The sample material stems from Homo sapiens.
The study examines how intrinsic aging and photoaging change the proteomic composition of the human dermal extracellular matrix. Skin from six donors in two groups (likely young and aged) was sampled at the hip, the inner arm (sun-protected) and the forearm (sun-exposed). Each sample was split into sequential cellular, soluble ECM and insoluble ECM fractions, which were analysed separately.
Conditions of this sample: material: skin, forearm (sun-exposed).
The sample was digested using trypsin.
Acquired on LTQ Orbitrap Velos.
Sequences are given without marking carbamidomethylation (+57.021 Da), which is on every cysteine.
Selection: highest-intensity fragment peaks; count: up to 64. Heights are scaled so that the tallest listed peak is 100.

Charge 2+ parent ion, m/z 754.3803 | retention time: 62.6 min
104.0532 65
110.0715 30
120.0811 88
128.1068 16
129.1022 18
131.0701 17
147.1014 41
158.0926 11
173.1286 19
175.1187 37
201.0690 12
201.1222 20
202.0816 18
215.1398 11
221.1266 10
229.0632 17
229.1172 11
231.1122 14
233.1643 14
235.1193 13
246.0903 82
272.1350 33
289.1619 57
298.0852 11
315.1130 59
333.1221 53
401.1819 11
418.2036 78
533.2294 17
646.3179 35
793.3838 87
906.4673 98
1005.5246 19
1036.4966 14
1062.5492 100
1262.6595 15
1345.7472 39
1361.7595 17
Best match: MNSLGVLFLDENR
Reliability: 99%
Modified residues: none
Calculated mass: 1506.7501 Da
Matched intensity: 79%
Cleavages seen: 11 of 12
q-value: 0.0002
Protein's organism: Homo sapiens
Fragment assignments: immonium M = 104.0532, immonium F = 120.0811, y1-NH3 = 158.0926, SL-CO internal = 173.1286, y1 = 175.1187, SL internal = 201.1222, NS internal = 202.0816, b2-NH3 = 229.0632, LD internal = 229.1172, b2 = 246.0903, y2-NH3 = 272.1350, y2 = 289.1619, b3-H2O = 315.1130, b3 = 333.1221, y3-NH3 = 401.1819, y3 = 418.2036, y4 = 533.2294, y5 = 646.3179, y6 = 793.3838, y7 = 906.4673, y8 = 1005.5246, y9 = 1062.5492, y11 = 1262.6595